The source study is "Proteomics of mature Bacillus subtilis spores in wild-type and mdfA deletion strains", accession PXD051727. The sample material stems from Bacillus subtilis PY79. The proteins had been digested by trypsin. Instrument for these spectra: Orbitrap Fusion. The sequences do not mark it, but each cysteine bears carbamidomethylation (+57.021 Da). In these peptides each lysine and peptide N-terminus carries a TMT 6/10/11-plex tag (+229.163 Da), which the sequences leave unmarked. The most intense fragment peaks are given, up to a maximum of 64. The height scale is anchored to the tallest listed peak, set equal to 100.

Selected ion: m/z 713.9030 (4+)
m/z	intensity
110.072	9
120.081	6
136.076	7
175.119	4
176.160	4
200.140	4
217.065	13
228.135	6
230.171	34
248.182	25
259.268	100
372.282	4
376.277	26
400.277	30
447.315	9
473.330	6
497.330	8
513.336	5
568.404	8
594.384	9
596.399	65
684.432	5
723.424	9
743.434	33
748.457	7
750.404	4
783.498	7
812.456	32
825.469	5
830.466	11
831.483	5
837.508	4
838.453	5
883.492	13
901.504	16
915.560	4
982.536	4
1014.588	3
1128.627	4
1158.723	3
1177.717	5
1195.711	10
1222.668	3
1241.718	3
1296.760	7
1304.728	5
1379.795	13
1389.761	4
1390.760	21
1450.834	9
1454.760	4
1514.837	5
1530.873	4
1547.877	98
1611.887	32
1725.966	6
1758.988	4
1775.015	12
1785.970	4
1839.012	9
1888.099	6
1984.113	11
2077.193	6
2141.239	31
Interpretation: GLPVM[+15.9949]SAINLPAM[+15.9949]TKDEFAK
Assignment confidence: confident, 99%
Alternatives: none in contention
Mods: oxidation on M5 and oxidation on M13; Monoisotopic mass: 2851.5796 Da; From protein: D-3-phosphoglycerate dehydrogenase (serA, P35136); Protein's organism: Bacillus subtilis; Order not shown by the fragments: G1-L2, A12-M13
Annotation: b4 = 596.399 | cleaved tag = 230.171 | b5 = 743.434 | b6-H2O = 812.456 | y10 = 1611.887 | b2 = 400.277 | y1 = 376.277 | b7 = 901.504 | y8-CH4SO = 1379.795 | b7-H2O = 883.492 | y12-CH4SO = 1775.015 | b6 = 830.466 | y6 = 1195.711 | y2 = 447.315 | y12 = 1839.012 | y4 = 723.424 | y9-CH4SO = 1450.834 | y3 = 594.384 | a4 = 568.404 | b3 = 497.330 | y7 = 1296.760 | int IN = 228.135 | imm(F) = 120.081 | y13-CH4SO = 1888.099 | y9 = 1514.837 | b10-CH4SO = 1177.717 | y5 = 838.453 | a2 = 372.282 | b9 = 1128.627 | b7-CH4SO = 837.508 | int IN-CO = 200.140 | b10 = 1241.718 | b8 = 1014.588